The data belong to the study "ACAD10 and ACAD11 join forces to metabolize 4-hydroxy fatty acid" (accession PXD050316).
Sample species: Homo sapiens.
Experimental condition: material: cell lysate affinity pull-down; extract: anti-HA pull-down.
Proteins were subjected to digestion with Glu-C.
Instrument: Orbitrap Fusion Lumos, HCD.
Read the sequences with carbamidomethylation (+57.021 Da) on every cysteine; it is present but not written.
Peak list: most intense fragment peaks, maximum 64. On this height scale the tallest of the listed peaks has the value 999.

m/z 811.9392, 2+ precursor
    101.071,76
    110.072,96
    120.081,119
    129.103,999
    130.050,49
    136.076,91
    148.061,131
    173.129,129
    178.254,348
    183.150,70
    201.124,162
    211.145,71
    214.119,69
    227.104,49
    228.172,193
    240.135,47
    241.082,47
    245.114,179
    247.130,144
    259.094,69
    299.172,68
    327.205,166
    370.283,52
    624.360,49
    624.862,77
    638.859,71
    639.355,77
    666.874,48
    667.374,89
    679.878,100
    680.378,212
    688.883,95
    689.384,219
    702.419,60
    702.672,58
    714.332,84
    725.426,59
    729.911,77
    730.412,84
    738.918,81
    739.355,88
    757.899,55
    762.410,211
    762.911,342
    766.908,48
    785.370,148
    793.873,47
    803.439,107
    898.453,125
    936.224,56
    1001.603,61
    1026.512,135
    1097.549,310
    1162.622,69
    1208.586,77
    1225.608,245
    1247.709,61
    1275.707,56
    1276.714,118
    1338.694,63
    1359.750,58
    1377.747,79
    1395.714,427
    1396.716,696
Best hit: no peptide assigned
Precursor neutral mass: 1621.864 Da